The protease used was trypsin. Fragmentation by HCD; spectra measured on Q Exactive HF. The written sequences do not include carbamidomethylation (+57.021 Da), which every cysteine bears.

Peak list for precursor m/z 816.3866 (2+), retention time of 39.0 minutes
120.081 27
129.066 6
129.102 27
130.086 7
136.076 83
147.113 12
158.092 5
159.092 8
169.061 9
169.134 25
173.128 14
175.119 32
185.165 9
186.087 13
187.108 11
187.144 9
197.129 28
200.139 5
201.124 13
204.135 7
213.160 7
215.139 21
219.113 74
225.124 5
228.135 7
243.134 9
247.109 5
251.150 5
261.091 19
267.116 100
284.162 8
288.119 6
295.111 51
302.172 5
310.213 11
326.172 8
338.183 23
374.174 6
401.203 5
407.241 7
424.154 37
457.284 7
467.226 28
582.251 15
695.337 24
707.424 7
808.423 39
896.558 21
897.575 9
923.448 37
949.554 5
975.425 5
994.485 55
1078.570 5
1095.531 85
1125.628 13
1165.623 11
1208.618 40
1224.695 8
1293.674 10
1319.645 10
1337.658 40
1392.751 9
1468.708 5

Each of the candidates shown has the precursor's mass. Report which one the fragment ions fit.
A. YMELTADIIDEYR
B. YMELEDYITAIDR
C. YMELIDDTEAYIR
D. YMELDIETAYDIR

Candidate A, YMELTADIIDEYR. b and y ion matches: 14 for A, 7 for B, 7 for C and 7 for D.

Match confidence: 0.99
Fragment annotation: y1 at 175.119 | y2 at 338.183 | y3 at 467.226 | y4 at 582.251 | y5 at 695.337 | y6 at 808.423 | y7 at 923.448 | y8 at 994.485 | y9 at 1095.531 | y10 at 1208.618 | y11 at 1337.658 | y12 at 1468.708 | b2 at 295.111 | b3 at 424.154 | y1-NH3 at 158.092 | y11-H2O at 1319.645 | a2 at 267.116 | internal-LT-CO at 187.144 | internal-LT-H2O at 197.129 | internal-LT at 215.139 | internal-EL-H2O at 225.124 | internal-EL at 243.134 | internal-ME at 261.091 | internal-TAD at 288.119 | internal-MEL at 374.174 | internal-LTAD at 401.203 | Imm-Y at 136.076